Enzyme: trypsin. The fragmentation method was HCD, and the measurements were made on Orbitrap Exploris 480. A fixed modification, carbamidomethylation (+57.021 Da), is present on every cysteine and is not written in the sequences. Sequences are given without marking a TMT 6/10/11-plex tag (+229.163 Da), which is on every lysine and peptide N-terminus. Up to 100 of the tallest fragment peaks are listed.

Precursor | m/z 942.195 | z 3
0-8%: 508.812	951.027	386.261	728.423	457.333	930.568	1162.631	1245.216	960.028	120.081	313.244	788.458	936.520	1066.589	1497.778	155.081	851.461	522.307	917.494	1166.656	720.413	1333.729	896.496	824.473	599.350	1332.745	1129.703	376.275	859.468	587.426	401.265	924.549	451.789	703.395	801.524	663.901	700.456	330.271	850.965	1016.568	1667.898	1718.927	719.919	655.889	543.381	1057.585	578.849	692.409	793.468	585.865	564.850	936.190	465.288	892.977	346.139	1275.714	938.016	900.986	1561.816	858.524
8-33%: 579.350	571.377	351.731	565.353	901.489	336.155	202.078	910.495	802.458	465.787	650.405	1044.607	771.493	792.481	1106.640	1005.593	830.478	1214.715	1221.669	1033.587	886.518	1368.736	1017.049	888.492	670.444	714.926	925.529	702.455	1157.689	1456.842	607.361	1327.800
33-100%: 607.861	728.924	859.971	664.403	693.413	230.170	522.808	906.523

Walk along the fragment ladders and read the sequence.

The precursor appears at m/z 942.195 with charge 3+; its neutral mass is 2823.563 Da.

y series | from C-terminus | start H2O + H+ (19.018):
y ion 336.155: +317.137 = a gap that could be M + W
y ion 693.413: +357.258 = K(+229.16)
y ion 792.481: +99.068 = V
y ion 906.523: +114.042 = N
y ion 1005.593: +99.070 = V
y ion 1106.640: +101.047 = T
y ion 1221.669: +115.029 = D
y ion 1368.736: +147.067 = F
y ion 1497.778: +129.042 = E
y ion 1667.898: +170.120 = a gap that could be A + V, or G + L/I
Last y -> MH+ (whole peptide): 1156.67 = a stretch of undetermined residues

b ions: N-terminus first, starting mass one proton (1.007):
b1 587.426: +586.419 = K(+229.16) with the terminal +229.16
b2 702.455: +115.029 = D
b3 801.524: +99.069 = V
b4 930.568: +129.044 = E
b5 1044.607: +114.039 = N
b6 1157.689: +113.082 = L/I
b7 1214.715: +57.026 = G
b8 1327.800: +113.085 = L/I
b9 1456.842: +129.042 = E
b11 1718.927: +262.085 = a gap that could be D + F, or M + M

These steps get as far as KDVENLGLEFDTVNVK[gap 317.137], leaving the gaps open. Each L may be isoleucine.

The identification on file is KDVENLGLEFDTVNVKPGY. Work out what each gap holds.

The gap of 317.137 is PGY, calculated 317.138.
Whole peptide: calculated 2823.563 Da, measured 2823.563.

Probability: 99%
Assignments:
336.155: y3
693.413: y4
792.481: y5
906.523: y6
1005.593: y7
1106.640: y8
1221.669: y9
1368.736: y10
1497.778: y11
1667.898: y13
587.426: b1
702.455: b2
351.731: b2(2+)
801.524: b3
401.265: b3(2+)
930.568: b4
465.787: b4(2+)
1044.607: b5
522.808: b5(2+)
1157.689: b6
579.350: b6(2+)
1214.715: b7
607.861: b7(2+)
1327.800: b8
664.403: b8(2+)
1456.842: b9
728.924: b9(2+)
802.458: b10(2+)
1718.927: b11
859.971: b11(2+)
910.495: b12(2+)
960.028: b13(2+)
1017.049: b14(2+)
1066.589: b15(2+)
1245.216: b16(2+)
599.350: b7-NH3(2+)
655.889: b8-NH3(2+)
719.919: b9-H2O(2+)
720.413: b9-NH3(2+)
850.965: b11-H2O(2+)
851.461: b11-NH3(2+)
901.489: b12-H2O(2+)
951.027: b13-H2O(2+)
1057.585: b15-H2O(2+)
1129.703: a6
936.190: prec-H2O(3+)
936.520: prec-NH3(3+)
155.081: PG internal
457.333: VK internal
571.377: NVK internal
670.444: VNVK internal
120.081: imm(F)
230.170: tag ion